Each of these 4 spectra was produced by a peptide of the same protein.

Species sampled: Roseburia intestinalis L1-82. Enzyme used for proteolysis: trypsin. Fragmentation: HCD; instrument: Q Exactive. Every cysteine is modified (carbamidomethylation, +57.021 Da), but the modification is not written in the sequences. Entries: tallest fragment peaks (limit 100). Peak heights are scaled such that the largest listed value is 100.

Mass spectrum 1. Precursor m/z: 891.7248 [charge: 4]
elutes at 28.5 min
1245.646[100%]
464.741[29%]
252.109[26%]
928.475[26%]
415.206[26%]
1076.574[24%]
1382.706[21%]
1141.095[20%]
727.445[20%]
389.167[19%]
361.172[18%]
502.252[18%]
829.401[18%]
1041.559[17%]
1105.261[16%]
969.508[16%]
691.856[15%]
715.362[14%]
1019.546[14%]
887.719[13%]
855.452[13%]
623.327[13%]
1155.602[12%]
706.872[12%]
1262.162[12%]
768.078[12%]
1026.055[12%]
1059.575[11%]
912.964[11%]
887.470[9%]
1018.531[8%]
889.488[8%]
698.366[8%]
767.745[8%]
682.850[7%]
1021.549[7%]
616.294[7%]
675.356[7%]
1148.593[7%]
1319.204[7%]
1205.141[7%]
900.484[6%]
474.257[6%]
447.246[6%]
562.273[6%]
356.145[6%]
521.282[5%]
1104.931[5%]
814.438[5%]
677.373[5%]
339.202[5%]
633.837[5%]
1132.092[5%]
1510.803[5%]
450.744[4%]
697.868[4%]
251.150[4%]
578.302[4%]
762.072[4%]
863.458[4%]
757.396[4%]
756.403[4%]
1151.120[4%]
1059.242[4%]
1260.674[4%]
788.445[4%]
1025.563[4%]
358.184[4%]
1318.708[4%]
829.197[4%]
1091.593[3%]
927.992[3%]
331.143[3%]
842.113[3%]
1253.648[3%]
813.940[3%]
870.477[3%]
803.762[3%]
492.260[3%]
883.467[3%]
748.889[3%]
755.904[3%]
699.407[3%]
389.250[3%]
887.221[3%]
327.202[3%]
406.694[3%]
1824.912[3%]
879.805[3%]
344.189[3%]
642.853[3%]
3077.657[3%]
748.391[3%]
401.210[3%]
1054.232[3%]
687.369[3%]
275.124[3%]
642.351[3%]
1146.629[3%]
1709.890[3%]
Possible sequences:
* GGHHLNVNVLNKETLLDAQKHPEEYPQLTIR [0.99]
Annotation:
389.25  y3
727.45  y6
1019.55  y8
1148.59  y9
1245.65  y10
623.33  y10++
1382.71  y11
691.86  y11++
1510.80  y12
755.90  y12++
1709.89  y14
855.45  y14++
1824.91  y15
912.96  y15++
969.51  y16++
1026.06  y17++
1076.57  y18++
1141.10  y19++
1205.14  y20++
803.76  y20+++
1262.16  y21++
1318.71  y22++
1021.55  y26+++
1059.24  y27+++
1104.93  y28+++
252.11  b3
389.17  b4
502.25  b5
616.29  b6
715.36  b7
358.18  b7++
829.40  b8
415.21  b8++
928.48  b9
464.74  b9++
1041.56  b10
521.28  b10++
1155.60  b11
578.30  b11++
642.35  b12++
706.87  b13++
757.40  b14++
813.94  b15++
870.48  b16++
927.99  b17++
1091.59  b20++
682.85  y11-H2O++
1132.09  y19-H2O++
1253.65  y21-NH3++
406.69  b8-NH3++
633.84  b12-NH3++
697.87  b13-H2O++
698.37  b13-NH3++
748.39  b14-H2O++
748.89  b14-NH3++
1018.53  b19-H2O++
1151.12  b21-H2O++
361.17  a4
474.26  a5
687.37  a7
900.48  a9
887.22  p-H2O++++
887.47  p-NH3++++
251.15  int. HL
275.12  int. HH
327.20  int. LNV
339.20  int. PQL
356.15  int. PEE
492.26  int. KHPE
642.85  b12++ iso1
756.40  y12++ iso1
814.44  b15++ iso1
887.72  p-NH3++++ iso1
1059.58  y27+++ iso1
1105.26  y28+++ iso1
1319.20  y22++ iso1

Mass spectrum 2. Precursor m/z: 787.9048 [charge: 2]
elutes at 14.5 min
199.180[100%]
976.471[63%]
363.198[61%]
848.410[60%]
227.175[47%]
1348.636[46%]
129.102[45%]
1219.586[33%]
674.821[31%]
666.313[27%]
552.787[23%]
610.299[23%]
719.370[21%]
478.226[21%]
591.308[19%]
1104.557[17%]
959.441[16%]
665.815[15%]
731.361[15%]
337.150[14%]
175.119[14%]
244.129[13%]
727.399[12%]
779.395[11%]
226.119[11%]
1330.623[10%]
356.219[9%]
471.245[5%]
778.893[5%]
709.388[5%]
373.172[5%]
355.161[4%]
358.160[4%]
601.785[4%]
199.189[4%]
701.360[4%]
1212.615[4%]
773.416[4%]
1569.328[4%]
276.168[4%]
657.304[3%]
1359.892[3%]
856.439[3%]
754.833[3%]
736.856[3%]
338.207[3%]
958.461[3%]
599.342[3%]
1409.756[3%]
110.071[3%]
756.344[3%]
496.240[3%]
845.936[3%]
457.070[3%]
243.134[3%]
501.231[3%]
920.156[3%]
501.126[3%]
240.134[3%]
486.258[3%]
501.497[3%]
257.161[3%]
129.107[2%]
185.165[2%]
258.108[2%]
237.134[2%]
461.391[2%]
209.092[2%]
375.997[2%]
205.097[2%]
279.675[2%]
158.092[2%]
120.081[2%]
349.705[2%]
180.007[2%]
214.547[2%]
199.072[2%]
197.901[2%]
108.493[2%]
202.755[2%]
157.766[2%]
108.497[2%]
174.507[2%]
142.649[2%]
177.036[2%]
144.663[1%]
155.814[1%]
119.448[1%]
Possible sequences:
* LIEDKQEQLDSTR [0.99]
Annotation:
175.12  y1
276.17  y2
363.20  y3
478.23  y4
591.31  y5
719.37  y6
848.41  y7
976.47  y8
1104.56  y9
552.79  y9++
1219.59  y10
610.30  y10++
1348.64  y11
674.82  y11++
731.36  y12++
227.18  b2
356.22  b3
471.25  b4
599.34  b5
727.40  b6
856.44  b7
1212.62  b10
158.09  y1-NH3
701.36  y6-H2O
958.46  y8-H2O
959.44  y8-NH3
601.79  y10-NH3++
1330.62  y11-H2O
665.82  y11-H2O++
666.31  y11-NH3++
338.21  b3-H2O
709.39  b6-H2O
199.18  a2
778.89  p-H2O++
779.40  p-NH3++
243.13  int. IE
244.13  int. DK
257.16  int. KQ
258.11  int. QE
355.16  int. EDK-H2O
358.16  int. IED
373.17  int. EDK
486.26  int. IEDK
501.23  int. EDKQ

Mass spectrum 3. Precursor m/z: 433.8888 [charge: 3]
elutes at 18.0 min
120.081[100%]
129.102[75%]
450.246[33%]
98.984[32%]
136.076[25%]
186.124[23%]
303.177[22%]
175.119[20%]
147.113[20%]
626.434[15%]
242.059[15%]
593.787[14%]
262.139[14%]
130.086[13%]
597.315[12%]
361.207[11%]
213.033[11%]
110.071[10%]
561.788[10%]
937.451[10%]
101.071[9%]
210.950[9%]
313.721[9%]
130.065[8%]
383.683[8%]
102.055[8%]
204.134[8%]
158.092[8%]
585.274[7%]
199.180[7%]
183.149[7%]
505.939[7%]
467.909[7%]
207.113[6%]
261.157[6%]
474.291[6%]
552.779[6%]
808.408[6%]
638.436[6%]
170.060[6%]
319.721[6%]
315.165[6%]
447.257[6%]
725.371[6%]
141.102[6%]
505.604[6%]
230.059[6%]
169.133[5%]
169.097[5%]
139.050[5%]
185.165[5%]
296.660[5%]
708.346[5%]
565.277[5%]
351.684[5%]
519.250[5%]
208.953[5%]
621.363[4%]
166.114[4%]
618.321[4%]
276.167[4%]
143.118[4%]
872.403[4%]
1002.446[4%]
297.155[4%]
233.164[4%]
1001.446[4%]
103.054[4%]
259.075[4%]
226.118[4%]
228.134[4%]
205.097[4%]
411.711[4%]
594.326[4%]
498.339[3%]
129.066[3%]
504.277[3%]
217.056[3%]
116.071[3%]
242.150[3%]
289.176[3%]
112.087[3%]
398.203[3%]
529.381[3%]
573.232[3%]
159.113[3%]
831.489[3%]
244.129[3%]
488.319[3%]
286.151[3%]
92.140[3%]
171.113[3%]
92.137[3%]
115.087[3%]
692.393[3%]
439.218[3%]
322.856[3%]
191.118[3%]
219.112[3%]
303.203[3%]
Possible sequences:
* IGKEM[+15.9949]QFFGAR [0.99]
Annotation:
175.12  y1
303.18  y3
450.25  y4
597.32  y5
725.37  y6
872.40  y7
1001.45  y8
565.28  y9++
593.79  y10++
171.11  b2
158.09  y1-NH3
286.15  y3-NH3
708.35  y6-NH3
808.41  y7-CH4SO
937.45  y8-CH4SO
561.79  y10-CH4SO++
585.27  y10-NH3++
141.10  b3-H2O++
143.12  a2
297.16  int. GKE-H2O
315.17  int. GKE
101.07  immonium Q
102.06  immonium E
112.09  immonium R-NH3
120.08  immonium F
1002.45  y8 iso1
Apparently also in the isolation window: KKNFSAFIVDK (3+), giving y1 147.11, y2 262.14, y3 361.21, y4 474.29, y5 621.36, y6 692.39

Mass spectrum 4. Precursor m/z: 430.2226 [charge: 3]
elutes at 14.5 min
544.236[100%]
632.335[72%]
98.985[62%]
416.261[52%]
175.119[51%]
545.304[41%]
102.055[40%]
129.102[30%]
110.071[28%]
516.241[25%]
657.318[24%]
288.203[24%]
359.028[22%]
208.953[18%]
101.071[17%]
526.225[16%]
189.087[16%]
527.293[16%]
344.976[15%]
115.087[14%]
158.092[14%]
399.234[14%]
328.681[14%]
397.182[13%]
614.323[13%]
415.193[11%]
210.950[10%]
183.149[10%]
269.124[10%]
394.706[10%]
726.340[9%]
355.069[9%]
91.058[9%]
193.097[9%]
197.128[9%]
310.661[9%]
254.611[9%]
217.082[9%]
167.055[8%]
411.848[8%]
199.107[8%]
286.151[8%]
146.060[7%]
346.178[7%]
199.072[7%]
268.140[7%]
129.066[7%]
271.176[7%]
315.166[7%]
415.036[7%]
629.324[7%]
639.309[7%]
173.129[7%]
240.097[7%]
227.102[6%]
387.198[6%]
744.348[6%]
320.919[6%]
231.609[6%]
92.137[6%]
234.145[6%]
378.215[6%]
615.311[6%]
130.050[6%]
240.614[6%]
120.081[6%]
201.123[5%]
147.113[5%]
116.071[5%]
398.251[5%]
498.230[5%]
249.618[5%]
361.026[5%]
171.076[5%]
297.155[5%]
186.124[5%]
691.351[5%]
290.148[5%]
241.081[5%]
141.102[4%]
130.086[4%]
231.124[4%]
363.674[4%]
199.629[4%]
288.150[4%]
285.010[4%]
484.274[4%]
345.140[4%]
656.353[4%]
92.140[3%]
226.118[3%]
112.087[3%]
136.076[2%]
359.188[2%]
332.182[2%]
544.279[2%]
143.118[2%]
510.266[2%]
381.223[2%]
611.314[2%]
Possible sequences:
* EREELSEQIR [0.99]
Annotation:
175.12  y1
288.20  y2
416.26  y3
545.30  y4
632.34  y5
286.15  b2
415.19  b3
544.24  b4
657.32  b5
744.35  b6
158.09  y1-NH3
271.18  y2-NH3
398.25  y3-H2O
399.23  y3-NH3
527.29  y4-H2O
614.32  y5-H2O
615.31  y5-NH3
268.14  b2-H2O
269.12  b2-NH3
397.18  b3-H2O
526.23  b4-H2O
639.31  b5-H2O
726.34  b6-H2O
363.67  b6-H2O++
102.06  a1
387.20  a3
516.24  a4
629.32  a5
173.13  int. LS-CO
189.09  int. SE-CO
199.07  int. SE-H2O
201.12  int. LS
217.08  int. SE
345.14  int. SEQ
101.07  immonium Q
112.09  immonium R-NH3

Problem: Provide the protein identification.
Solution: Formate acetyltransferase (pflB, C7G8N9).

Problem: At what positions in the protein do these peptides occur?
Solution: LIEDKQEQLDSTR (207-219), EREELSEQIR (229-238), IGKEMQFFGAR (434-444), GGHHLNVNVLNKETLLDAQKHPEEYPQLTIR (705-735).

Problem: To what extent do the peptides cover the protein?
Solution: The covered part amounts to 65 of 763 residues (9%).